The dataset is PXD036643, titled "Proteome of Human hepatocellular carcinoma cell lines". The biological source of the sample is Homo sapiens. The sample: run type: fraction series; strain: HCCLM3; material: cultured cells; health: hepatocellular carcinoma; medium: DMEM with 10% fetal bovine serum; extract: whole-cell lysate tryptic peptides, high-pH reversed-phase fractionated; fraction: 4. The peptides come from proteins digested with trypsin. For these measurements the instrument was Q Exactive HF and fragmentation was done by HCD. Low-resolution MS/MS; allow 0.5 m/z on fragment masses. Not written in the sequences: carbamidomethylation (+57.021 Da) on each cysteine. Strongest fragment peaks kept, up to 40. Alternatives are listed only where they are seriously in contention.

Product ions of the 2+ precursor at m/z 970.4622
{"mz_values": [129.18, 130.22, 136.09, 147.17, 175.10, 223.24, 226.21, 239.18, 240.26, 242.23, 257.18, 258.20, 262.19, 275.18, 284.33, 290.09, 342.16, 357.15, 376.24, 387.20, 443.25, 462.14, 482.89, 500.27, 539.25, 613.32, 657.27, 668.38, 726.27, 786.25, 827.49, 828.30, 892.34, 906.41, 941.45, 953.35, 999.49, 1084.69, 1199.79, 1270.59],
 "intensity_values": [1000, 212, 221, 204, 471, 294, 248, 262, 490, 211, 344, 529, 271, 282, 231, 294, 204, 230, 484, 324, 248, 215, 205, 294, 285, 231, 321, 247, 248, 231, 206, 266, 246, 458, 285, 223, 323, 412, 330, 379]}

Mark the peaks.
y1 (147.17); y2 (275.18); y3 (376.24); y4 (539.25); y5 (668.38); y6 (828.30); y7 (941.45); y14++ (906.41); b2 (258.20); b3 (387.20); b4 (500.27); b8 (999.49); y1-H2O (129.18); y2-H2O (257.18); immonium Y (136.09)

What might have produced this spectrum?
KEELNFTHICEYTQK
Confidence: 99%

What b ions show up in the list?
b2, b3, b4 and b8.